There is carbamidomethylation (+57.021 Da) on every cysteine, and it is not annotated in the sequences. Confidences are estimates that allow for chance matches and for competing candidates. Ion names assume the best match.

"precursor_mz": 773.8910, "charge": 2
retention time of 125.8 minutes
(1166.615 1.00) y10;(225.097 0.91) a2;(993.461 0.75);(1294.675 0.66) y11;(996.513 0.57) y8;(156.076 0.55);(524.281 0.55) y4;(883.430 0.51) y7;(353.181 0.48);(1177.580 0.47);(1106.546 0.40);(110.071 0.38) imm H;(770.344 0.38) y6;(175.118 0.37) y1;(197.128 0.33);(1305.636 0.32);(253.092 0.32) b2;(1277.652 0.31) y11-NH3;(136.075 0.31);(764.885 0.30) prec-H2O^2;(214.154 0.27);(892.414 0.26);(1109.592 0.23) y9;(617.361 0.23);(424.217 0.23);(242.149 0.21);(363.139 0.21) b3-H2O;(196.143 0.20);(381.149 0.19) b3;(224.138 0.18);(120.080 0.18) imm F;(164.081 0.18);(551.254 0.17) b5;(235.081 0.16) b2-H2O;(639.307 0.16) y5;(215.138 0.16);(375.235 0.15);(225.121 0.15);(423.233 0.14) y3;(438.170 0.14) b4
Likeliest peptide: N(deam)HQGLLLMDTTFR (confident, 98%)
Precursor neutral mass: 1545.767 Da | Order taken from the database: N1-H2, T11-F12

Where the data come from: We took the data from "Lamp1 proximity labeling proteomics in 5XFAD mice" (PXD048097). Material from Mus musculus was analysed. Recorded for this sample: treatment: proximity labeling with Lamp1 bait. Digestion enzyme: trypsin. The instrument was Q Exactive, and the fragmentation method was HCD.